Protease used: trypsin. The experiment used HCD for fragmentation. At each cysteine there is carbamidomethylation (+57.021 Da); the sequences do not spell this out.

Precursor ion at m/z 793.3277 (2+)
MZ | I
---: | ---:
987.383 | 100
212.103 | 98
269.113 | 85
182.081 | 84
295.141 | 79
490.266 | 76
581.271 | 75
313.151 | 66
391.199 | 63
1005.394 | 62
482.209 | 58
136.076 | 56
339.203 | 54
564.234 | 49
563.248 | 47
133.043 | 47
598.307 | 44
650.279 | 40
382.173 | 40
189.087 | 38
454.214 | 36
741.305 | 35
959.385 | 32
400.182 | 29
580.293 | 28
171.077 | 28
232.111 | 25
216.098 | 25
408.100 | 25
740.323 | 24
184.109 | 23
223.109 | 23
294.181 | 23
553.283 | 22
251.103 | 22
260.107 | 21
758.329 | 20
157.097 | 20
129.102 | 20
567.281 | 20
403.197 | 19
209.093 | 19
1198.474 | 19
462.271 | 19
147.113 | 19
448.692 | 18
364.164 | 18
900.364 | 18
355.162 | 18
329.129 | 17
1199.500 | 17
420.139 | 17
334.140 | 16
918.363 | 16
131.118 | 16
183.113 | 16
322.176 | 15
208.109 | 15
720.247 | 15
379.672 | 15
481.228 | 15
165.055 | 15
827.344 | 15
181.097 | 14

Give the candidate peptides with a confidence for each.
QPLCVCCSPNTSY
Certainty: confident, 99%

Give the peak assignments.
133.043: C(cam) immonium, 136.076: Y immonium, 171.077: int. TS-H2O, 182.081: y1, 184.109: int. PN-CO, 189.087: int. TS, 208.109: b2-H2O, 209.093: b2-NH3, 212.103: int. PN, 216.098: int. NT, 232.111: int. CV-CO, 251.103: y2-H2O, 260.107: int. CV, 269.113: y2, 295.141: int. PNT-H2O, 313.151: int. PNT, 322.176: b3-NH3, 339.203: b3, 400.182: int. SPNT, 408.100: int. CCS, 420.139: int. CVC, 481.228: b4-H2O, 482.209: b4-NH3, 563.248: y5-H2O, 564.234: y5-NH3, 580.293: b5-H2O, 581.271: b5-NH3, 598.307: b5, 650.279: y6-H2O, 740.323: b6-H2O, 741.305: b6-NH3, 758.329: b6, 918.363: b7, 987.383: b8-H2O, 1005.394: b8, 1198.474: b10-H2O

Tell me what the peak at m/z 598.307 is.
The peak at m/z 598.307 is assigned to b5, which represents the first 5 residues (QPLCV), charge 1+.

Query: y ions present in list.
y1 and y2.

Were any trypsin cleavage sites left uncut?
Missed cleavages: none.

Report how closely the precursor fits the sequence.
m/z calculated: 793.3258. Resulting error: +2.4 ppm.